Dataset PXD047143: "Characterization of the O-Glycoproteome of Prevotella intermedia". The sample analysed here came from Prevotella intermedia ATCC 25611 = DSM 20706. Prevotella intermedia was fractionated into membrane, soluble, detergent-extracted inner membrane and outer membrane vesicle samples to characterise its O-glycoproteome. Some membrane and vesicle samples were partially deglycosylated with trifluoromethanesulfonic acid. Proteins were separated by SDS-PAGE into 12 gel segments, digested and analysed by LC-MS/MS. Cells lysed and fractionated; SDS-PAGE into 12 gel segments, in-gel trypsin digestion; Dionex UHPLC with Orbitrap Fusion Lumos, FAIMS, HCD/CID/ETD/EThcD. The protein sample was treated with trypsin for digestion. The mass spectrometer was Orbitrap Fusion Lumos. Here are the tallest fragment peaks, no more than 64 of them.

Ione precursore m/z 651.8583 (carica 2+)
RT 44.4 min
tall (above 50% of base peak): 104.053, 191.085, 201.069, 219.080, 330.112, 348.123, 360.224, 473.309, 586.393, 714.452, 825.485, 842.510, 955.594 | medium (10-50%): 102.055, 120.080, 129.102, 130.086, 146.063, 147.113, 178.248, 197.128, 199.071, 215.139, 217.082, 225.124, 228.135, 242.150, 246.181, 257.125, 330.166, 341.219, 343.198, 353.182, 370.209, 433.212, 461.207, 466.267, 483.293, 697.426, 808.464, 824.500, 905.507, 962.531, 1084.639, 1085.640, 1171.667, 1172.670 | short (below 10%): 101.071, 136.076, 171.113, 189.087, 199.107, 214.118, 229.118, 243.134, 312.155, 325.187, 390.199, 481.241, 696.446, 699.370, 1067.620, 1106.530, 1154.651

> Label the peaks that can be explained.
y1 = 147.113 | y2 = 246.181 | y3 = 360.224 | y4 = 473.309 | y5 = 586.393 | y6 = 714.452 | y7 = 842.510 | y8 = 955.594 | y9 = 1084.639 | y10 = 1171.667 | b2 = 219.080 | b3 = 348.123 | b4 = 461.207 | y1-18 = 129.102 | y1-17 = 130.086 | y3-17 = 343.198 | y6-17 = 697.426 | y7-17 = 825.485 | y9-17 = 1067.620 | y10-17 = 1154.651 | b2-18 = 201.069 | b3-18 = 330.112 | a2 = 191.085 | a4 = 433.212 | internal SE-28 = 189.087 | internal SE-18 = 199.071 | internal NV = 214.118 | internal EL-28 = 215.139 | internal SE = 217.082 | internal EL-18 = 225.124 | internal LN = 228.135 | internal LQ = 242.150 | internal EL = 243.134 | internal QQ = 257.125 | internal SEL-18 = 312.155 | internal SEL = 330.166 | internal LLN = 341.219 | internal LQQ = 370.209 | internal LQQL = 483.293 | immonium Q = 101.071 | immonium E = 102.055 | immonium M = 104.053 | y10 13C = 1172.670

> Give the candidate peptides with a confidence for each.
MSELQQLLNVK - 0.99